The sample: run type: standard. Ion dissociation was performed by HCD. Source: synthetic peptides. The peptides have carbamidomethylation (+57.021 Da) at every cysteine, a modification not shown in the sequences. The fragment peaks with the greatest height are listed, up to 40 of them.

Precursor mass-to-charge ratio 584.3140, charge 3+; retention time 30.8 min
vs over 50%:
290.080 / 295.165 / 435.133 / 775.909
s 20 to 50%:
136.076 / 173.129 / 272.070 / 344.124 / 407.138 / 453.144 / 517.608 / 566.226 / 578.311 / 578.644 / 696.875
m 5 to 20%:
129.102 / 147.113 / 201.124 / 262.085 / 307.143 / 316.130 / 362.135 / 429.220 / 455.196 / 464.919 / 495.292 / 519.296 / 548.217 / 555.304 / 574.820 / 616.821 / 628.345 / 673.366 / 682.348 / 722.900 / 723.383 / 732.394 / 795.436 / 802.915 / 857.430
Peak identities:
| m/z | ion |
|---|---|
| 147.113 | y1+ +K |
| 307.143 | y2+ +C |
| 519.296 | y4+ +LV |
| 857.430 | y7+ +NSH |
| 429.220 | y7++ |
| 628.345 | y11++ |
| 696.875 | y12++ +H |
| 732.394 | y13++ +A |
| 775.909 | y14++ +S |
| 517.608 | y14+++ |
| 555.304 | y15+++ +L |
| 201.124 | b2+ +SL |
| 682.348 | b7+ |
| 795.436 | b8+ +L |
| 616.821 | b12++ |
| 673.366 | b13++ +L |
| 722.900 | b14++ +V |
| 802.915 | b15++ +C |
| 129.102 | y1-H2O+ |
| 723.383 | y13-H2O++ |
| 173.129 | a2+ |
| 578.311 | precursor-H2O+++ |
| 578.644 | precursor-NH3+++ |
Assignment: SLSAHSVLVNSHLVCK
Probability correct: 0.99
Other contenders: -
Calculated mass: 1749.9196 Da
Precursor mass error: +0.3 ppm
Backbone bonds with an ion: 12 of 15
Measured neutral mass: 1749.920 Da
Order not fixed by the main ion series: S6-V7, N10-H12